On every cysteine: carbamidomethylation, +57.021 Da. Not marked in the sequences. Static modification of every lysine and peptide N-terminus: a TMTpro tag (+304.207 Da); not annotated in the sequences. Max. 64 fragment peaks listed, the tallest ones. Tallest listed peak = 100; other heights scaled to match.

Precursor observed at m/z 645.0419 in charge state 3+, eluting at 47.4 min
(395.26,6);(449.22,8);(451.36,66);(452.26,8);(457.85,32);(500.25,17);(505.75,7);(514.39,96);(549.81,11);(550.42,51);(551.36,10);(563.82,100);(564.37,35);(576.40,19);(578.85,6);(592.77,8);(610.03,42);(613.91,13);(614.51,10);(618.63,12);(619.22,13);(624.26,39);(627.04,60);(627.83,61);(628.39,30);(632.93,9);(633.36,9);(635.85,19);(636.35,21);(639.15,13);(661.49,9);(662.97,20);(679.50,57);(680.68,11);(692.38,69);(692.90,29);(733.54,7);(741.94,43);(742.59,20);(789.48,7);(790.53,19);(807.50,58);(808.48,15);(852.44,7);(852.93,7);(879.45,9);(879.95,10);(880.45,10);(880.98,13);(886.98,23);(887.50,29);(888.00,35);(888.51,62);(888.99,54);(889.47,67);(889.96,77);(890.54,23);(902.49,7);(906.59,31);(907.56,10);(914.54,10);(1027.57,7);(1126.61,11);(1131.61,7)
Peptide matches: {"RDSGGHLVQEVK": 0.99}
Chemical formula: C71[13C]14H143N21[15N]4O25
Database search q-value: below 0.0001
Protein match: Putative ABC transporter ATP-binding protein (KY5_7779, A0A291QMP8)
Protein positions: 182-193
Protein's organism: Streptomyces formicae
Precursor neutral mass: 1932.104 Da
Peak labels: 451.36 y1, 452.26 y1 13C, 457.85 b6^2, 514.39 b7^2, 550.42 y2, 551.36 y2 13C, 563.82 b8^2, 576.40 b2, 578.85 y7^2, 627.83 b9^2, 635.85 y9^2, 639.15 precursor-H2O^3, 661.49 y3-H2O, 679.50 y3, 680.68 y3 13C, 692.38 b10^2, 741.94 b11^2, 789.48 y4-H2O, 790.53 y4-NH3, 807.50 y4, 808.48 y4 13C, 906.59 y5, 907.56 y5 13C, 914.54 b6, 1027.57 b7, 1126.61 b8

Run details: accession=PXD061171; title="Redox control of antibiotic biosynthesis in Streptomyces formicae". Sample: Streptomyces formicae. Sample details: material: whole-cell biomass; medium: SFM agar; time: 5 days growth. Proteins were cut into peptides with trypsin. Measured on Orbitrap Eclipse (CID). The fragment scans are low resolution (about ±0.5 m/z).